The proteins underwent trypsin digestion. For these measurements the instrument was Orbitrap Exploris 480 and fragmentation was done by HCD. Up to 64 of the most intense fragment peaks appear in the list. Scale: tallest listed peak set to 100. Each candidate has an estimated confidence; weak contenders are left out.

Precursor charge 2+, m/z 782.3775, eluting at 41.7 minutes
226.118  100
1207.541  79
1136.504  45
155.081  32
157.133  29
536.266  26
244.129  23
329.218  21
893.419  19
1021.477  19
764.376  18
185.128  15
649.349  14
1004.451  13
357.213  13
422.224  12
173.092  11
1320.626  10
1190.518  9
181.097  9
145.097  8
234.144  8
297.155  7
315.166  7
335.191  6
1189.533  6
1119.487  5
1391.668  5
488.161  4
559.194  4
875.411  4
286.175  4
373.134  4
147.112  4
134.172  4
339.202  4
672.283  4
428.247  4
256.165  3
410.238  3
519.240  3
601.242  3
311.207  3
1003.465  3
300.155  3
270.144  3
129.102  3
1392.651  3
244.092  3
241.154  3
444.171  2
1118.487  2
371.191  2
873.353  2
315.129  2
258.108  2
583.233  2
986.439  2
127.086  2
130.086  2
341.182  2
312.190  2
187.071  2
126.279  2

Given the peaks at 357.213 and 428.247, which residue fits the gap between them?
With a residue mass of 71.037, alanine (A) matches the gap of 71.034.

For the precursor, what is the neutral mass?
The neutral mass is 1562.740 Da, from (m/z − 1.00728) × 2.

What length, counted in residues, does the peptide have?
15 residues in total.

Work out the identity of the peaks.
147.112,y1 +K
234.144,y2 +S
335.191,y3 +T
422.224,y4 +S
536.266,y5 +N
649.349,y6 +I
764.376,y7 +D
893.419,y8 +E
1021.477,y9 +Q
1136.504,y10 +D
1207.541,y11 +A
1320.626,y12 +I
1391.668,y13 +A
173.092,b2 +AT
244.129,b3 +A
357.213,b4 +I
428.247,b5 +A
129.102,y1-18
130.086,y1-17
519.240,y5-17
875.411,y8-18
1003.465,y9-18
1004.451,y9-17
1118.487,y10-18
1119.487,y10-17
1189.533,y11-18
1190.518,y11-17
155.081,b2-18
226.118,b3-18
339.202,b4-18
410.238,b5-18
145.097,a2
329.218,a4
157.133,int(AI-28)
185.128,int(AI)
187.071,int(AD)
244.092,int(DQ)
256.165,int(AIA)
258.108,int(QE)
286.175,int(TAI)
297.155,int(INS-18)
300.155,int(IAD)
315.129,int(ADQ)
315.166,int(INS)
371.191,int(AIAD)
373.134,int(DQE)
444.171,int(ADQE)
488.161,int(DQED)

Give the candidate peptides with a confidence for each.
ATAIADQEDINSTSK 99%